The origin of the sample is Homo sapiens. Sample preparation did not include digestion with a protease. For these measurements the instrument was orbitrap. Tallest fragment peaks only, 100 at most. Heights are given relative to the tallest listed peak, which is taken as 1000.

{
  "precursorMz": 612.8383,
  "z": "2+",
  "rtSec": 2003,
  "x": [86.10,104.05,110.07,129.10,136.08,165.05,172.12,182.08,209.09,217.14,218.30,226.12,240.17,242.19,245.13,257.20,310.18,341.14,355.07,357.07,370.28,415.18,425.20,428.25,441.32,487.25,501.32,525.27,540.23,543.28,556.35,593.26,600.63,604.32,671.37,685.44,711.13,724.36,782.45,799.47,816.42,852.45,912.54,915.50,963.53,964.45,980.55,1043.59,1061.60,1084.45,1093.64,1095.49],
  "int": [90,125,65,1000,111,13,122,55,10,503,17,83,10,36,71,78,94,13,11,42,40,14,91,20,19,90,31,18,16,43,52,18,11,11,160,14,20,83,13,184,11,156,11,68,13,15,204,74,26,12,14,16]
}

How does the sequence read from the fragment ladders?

The precursor is at m/z 612.8383, its charge is 2+, and its neutral mass is 1223.662 Da.

y series | from C-terminus | start H2O + H+ (19.018):
y1 182.08: +163.06 = Y
y2 310.18: +128.10 = K
y3 425.20: +115.02 = D
y4 540.23: +115.03 = D
y6 724.36: +184.13 = a gap that could be A + L/I
y7 852.45: +128.09 = K
y8 980.55: +128.10 = K
y9 1093.64: +113.09 = L/I
From the last y ion to the whole peptide (MH+): 131.03 = M

b ions, from the N-terminus, starting at a proton (1.007):
b2 245.13: +244.12 = a gap that could be F + P, or L/I + M
b4 501.32: +256.19 = a mass that would fit K + K
b ion 915.50: +414.18 = a gap, left open
b ion 1043.59: +128.09 = K
MH+ - H2O - last b ion: 163.07 = Y

Sequence with mass gaps: MLKK<gap 184.13>DDKY. Leu and Ile weigh the same, so both are written L.

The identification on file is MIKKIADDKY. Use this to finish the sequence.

Gap 184.13 -> IA (184.121)
Total: 1223.658 Da calculated, 1223.662 Da from the precursor.

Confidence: high, 99%
Marked peaks: 86.10 (immonium L/I), 104.05 (immonium M), 136.08 (immonium Y), 182.08 (y1), 217.14 (a2), 242.19 (IK internal), 245.13 (b2), 257.20 (KK internal), 310.18 (y2), 370.28 (IKK internal), 415.18 (IADD internal), 425.20 (y3), 428.25 (KIAD internal), 441.32 (KKIA internal), 501.32 (b4), 540.23 (y4), 593.26 (y5-H2O), 604.32 (prec-NH3++), 724.36 (y6), 852.45 (y7), 915.50 (b8), 980.55 (y8), 1043.59 (b9), 1093.64 (y9)